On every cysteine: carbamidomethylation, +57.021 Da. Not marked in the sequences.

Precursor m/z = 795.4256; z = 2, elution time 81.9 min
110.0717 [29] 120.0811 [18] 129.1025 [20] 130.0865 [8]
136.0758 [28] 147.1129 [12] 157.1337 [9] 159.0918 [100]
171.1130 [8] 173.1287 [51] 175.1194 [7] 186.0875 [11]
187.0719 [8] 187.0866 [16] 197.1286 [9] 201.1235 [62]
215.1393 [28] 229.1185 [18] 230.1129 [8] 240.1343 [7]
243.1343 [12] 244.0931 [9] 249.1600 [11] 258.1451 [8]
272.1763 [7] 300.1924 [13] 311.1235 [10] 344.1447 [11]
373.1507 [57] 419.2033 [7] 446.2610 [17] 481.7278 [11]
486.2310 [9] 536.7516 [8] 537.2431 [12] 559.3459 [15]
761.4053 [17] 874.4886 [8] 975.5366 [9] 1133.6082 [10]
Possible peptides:
  SLVANETISDLGLEK picked at isotope +1	very likely
Monoisotopic mass: 1587.8356 Da
Fragment matches:
110.0717 [29](?) 120.0811 [18](?) 129.1025 [20](y1-H2O) 130.0865 [8](y1-NH3)
136.0758 [28](?) 147.1129 [12](y1) 157.1337 [9](?) 159.0918 [100](?)
171.1130 [8](?) 173.1287 [51](a2) 175.1194 [7](?) 186.0875 [11](?)
187.0719 [8](?) 187.0866 [16](?) 197.1286 [9](?) 201.1235 [62](b2)
215.1393 [28](?) 229.1185 [18](?) 230.1129 [8](?) 240.1343 [7](?)
243.1343 [12](?) 244.0931 [9](?) 249.1600 [11](?) 258.1451 [8](y2-H2O)
272.1763 [7](?) 300.1924 [13](b3) 311.1235 [10](?) 344.1447 [11](?)
373.1507 [57](?) 419.2033 [7](?) 446.2610 [17](y4) 481.7278 [11](?)
486.2310 [9](?) 536.7516 [8](?) 537.2431 [12](?) 559.3459 [15](y5)
761.4053 [17](y7) 874.4886 [8](y8) 975.5366 [9](y9) 1133.6082 [10](?)

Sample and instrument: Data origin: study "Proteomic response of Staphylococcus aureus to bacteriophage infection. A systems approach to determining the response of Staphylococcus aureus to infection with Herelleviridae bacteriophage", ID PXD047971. Material from Staphylococcus aureus was analysed. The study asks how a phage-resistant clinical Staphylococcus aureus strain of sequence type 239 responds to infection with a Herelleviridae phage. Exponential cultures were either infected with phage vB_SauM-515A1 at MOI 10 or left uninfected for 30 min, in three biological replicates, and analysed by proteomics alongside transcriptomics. Conditions of this sample: strain: SA191REV (sequence type 239); material: cells; medium: LB. Proteins were subjected to digestion with trypsin. The data come from Q Exactive HF.